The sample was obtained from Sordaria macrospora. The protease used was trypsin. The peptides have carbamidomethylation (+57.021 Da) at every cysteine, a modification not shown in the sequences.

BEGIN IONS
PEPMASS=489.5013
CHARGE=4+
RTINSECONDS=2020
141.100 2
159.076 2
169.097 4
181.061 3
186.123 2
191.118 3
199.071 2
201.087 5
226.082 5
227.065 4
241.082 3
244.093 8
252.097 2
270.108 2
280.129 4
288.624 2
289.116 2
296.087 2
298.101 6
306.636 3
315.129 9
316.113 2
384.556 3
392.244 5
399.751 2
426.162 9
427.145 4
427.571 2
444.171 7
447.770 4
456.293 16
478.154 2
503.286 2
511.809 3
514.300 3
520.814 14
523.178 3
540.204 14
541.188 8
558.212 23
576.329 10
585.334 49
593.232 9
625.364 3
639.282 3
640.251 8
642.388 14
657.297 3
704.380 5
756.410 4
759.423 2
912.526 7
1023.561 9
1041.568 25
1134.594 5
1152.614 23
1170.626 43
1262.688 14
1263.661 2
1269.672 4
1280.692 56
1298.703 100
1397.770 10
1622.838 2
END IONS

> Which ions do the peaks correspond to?
642.388 (y(5)+); 399.751 (y(6)++ +R); 456.293 (y(7)++ +L); 520.814 (y(8)++ +E); 585.334 (y(9)++ +E); 1298.703 (y(10)+ +E); 1397.770 (y(11)+ +V); 756.410 (y(12)++ +N); 244.093 (b(2)+ +QD); 315.129 (b(3)+ +A); 444.171 (b(4)+ +E); 558.212 (b(5)+ +N); 625.364 (y(5)-NH3+); 511.809 (y(8)-H2O++); 576.329 (y(9)-H2O++); 1280.692 (y(10)-H2O+); 1622.838 (y(13)-H2O+); 226.082 (b(2)-H2O+); 227.065 (b(2)-NH3+); 298.101 (b(3)-NH3+); 426.162 (b(4)-H2O+); 427.145 (b(4)-NH3+); 540.204 (b(5)-H2O+); 541.188 (b(5)-NH3+); 640.251 (b(6)-NH3+); 201.087 (int(AE)); 316.113 (int(DAE))

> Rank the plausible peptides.
* QDAENVEEELRPLREK (prob. 99%)

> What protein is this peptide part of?
Clp R domain-containing protein (SMACR_08097, A0A8S8ZQW4), residues 465 to 480.